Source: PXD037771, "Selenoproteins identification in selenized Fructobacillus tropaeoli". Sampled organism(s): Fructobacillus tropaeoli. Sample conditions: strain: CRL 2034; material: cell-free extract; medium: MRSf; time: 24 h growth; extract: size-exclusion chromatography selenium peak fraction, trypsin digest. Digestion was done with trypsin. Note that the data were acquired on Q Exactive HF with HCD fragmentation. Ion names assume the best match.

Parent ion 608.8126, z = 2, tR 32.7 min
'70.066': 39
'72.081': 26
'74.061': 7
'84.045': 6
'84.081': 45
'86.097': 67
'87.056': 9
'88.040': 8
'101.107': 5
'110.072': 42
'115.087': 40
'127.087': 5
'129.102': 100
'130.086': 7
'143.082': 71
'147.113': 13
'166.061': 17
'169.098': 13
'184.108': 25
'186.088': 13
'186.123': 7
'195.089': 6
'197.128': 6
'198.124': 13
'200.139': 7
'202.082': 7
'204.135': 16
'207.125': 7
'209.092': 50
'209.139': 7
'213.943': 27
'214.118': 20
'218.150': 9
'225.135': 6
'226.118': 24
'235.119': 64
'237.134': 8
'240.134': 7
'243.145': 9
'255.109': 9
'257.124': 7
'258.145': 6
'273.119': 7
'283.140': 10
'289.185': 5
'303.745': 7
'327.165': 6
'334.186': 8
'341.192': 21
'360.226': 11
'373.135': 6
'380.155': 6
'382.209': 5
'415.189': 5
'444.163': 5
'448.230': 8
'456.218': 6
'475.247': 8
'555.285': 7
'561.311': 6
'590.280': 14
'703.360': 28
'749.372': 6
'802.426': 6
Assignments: 147.113 (y1 +K); 218.150 (y2 +A); 289.185 (y3 +A); 360.226 (y4 +A); 475.247 (y5 +D); 590.280 (y6 +D); 703.360 (y7 +I); 802.426 (y8 +V); 143.082 (b2 +AA); 214.118 (b3 +A); 415.189 (b5 +NS); 129.102 (y1-H2O); 130.086 (y1-NH3); 200.139 (y2-H2O); 115.087 (a2); 186.123 (a3); 255.109 (int. ANS-H2O); 257.124 (int. AAN); 273.119 (int. ANS); 373.135 (int. DDAA); 72.081 (Imm-V); 84.081 (Imm-K-NH3); 86.097 (Imm-L/I); 87.056 (Imm-N); 88.040 (Imm-D); 101.107 (Imm-K)
Ranking:
- AAANSVIDDAAAK | 0.99
Modified residues: none
Calculated mass: 1215.6095 Da
Explained intensity: 51%
Backbone bonds with an ion: 10 of 12
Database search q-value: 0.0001
Source protein: Exopolysaccharide export protein/domain GumC/Wzc1 (GumC) (R53137_KAKDMLNK_00104, A0ABN9YNG7)
Stretches of unproven order: N4-S5